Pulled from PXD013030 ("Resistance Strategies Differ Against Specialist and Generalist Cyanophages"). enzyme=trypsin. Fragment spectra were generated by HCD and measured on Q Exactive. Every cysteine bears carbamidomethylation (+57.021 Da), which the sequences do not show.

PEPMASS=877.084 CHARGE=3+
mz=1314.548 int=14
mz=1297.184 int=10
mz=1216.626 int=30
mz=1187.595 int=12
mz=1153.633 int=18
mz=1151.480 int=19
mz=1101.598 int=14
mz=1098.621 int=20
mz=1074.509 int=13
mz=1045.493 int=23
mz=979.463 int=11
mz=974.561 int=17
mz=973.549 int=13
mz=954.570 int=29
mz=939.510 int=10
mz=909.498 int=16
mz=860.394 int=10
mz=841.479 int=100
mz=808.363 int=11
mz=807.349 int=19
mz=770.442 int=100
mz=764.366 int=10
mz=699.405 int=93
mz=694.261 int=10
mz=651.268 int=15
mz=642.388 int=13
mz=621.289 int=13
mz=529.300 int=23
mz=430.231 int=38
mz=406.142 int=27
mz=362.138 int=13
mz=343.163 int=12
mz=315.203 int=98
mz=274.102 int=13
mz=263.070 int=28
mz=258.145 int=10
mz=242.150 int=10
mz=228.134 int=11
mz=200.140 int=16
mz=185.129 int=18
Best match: AISEGYN[Deamidated]AATGDYVDM[Oxidation]LAAGIVDPAK [highly likely, 95%]
Modifications: deamidation on N7 and oxidation on M16
Bond coverage: 15 of 25
Residues the ladder does not order: A1-I2, S3-Y6, N7-A8, A9-D12, P24-K26
Peak assignments:
315.203	y3
430.231	y4
529.300	y5
642.388	y6
699.405	y7
770.442	y8
841.479	y9
954.570	y10
1101.598	y11
1216.626	y12
185.129	b2
621.289	b6
807.349	b8
1151.480	b12
1314.548	b13
200.140	y2-H2O
242.150	AGI internal
263.070	DM[Oxidation] internal
274.102	SEG internal
362.138	VDM[Oxidation] internal